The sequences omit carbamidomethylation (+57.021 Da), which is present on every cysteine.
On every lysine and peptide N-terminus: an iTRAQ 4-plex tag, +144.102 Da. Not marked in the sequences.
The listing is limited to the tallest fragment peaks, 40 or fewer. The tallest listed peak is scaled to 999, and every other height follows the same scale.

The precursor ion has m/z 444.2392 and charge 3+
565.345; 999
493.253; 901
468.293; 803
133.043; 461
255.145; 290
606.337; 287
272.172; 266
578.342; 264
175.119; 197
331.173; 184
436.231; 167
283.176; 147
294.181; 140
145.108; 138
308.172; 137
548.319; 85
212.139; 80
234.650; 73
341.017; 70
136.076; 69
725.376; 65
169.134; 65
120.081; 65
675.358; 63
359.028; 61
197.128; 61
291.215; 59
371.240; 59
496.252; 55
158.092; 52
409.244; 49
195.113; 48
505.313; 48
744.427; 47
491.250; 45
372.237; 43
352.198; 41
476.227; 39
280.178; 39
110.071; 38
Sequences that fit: {"YQGLCPPVPR": "99%"}
Molecular formula: C57[13C]3H95N16[15N]O15S
Precursor mass error: -2.1 ppm
Intensity explained: 86%
Residues whose order the peaks leave open: none
Assigned peaks:
imm(C(cam)): 133.043
imm(Y): 136.076
tag ion: 145.108
y1-17: 158.092
PV-28 internal: 169.134
y1: 175.119
PP internal: 195.113
PV internal: 197.128
y4^2: 234.650
y2-17: 255.145
y2: 272.172
a1: 280.178
y5^2: 283.176
PPV internal: 294.181
b1: 308.172
y3: 371.240
b2: 436.231
y4: 468.293
b3-17: 476.227
b3: 493.253
y5-17: 548.319
y5: 565.345
a4: 578.342
b4: 606.337
y6: 725.376

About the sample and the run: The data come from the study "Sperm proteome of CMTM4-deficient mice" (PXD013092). Source species: Mus musculus. Recorded for this sample: material: sperm; itraq mix: Cmtm4 knockout and wild type. Proteins were proteolysed with trypsin. Which instrument? Q Exactive.